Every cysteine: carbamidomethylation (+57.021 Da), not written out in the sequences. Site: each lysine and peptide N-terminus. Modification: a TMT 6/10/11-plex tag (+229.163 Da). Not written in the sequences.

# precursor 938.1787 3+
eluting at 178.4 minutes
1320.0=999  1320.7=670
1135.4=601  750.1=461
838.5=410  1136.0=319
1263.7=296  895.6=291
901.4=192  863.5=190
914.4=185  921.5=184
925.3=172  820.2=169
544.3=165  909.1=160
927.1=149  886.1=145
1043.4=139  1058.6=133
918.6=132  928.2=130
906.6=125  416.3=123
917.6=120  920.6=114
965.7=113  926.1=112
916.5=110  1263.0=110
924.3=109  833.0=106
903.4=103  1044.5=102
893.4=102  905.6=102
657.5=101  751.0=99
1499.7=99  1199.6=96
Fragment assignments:
* 416.3 = y3
* 544.3 = y4
* 657.5 = y5
* 750.1 = b11^2+
* 914.4 = y7
* 1043.4 = y8
* 1044.5 = y8 M+1
* 1058.6 = b7
* 1135.4 = b18^2+
* 1320.0 = b21^2+
Peptide matches:
1) CVQLSQIQAQISALEEQLQQIR - 90%
Modifications: only the fixed ones; Elemental formula: C117[13C]4H207N34[15N]O39S; Bonds covered: 8 of 21; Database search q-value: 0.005; From protein: Keratin, type I cytoskeletal 10 (KRT10, P13645); Organism: Homo sapiens; Precursor neutral mass: 2811.514 Da; Peptide ends: one end was not made by the enzyme

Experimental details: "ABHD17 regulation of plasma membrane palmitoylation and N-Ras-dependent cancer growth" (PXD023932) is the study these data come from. This sample is of Homo sapiens origin. Sample details: strain: OCI-AML3; material: cells. Enzymatic digestion was performed using trypsin. Peptide fragmentation: CID. Low-resolution MS/MS; allow 0.5 m/z on fragment masses.